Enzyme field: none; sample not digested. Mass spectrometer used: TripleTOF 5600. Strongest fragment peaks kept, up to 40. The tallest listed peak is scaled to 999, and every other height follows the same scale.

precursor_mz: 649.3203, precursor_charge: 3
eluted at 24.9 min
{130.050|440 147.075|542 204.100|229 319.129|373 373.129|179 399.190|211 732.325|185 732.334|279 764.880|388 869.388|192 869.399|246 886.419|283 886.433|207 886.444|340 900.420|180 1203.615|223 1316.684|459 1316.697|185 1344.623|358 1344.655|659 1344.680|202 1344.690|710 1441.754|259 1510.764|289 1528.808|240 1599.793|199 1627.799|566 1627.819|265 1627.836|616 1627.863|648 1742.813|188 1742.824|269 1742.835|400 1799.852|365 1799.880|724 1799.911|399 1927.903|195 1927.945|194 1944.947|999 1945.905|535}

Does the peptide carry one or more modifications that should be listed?
Yes, this peptide carries cyclisation to pyroglutamate on the N-terminus.

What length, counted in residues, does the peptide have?
17 residues.

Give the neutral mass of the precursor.
The m/z less the proton mass (1.00728), all multiplied by 3, is 1944.939 Da.

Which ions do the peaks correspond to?
y1 = 147.075; y2 = 204.100; y3 = 319.129; b6 = 732.334; b7 = 869.388; b11 = 1344.680; b12 = 1441.754; b13 = 1528.808; b13++ = 764.880; b14 = 1627.819; b15 = 1742.835; b16 = 1799.880; b16++ = 900.420; y1-NH3 = 130.050; b13-H2O = 1510.764; a11 = 1316.684; internal-PSVD = 399.190

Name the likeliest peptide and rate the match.
(-17.03)-QSVDYRHKFSLPSVDGQ 0.99

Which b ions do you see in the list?
b6, b7, b11, b12, b13, b14, b15 and b16.

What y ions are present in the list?
y1, y2 and y3.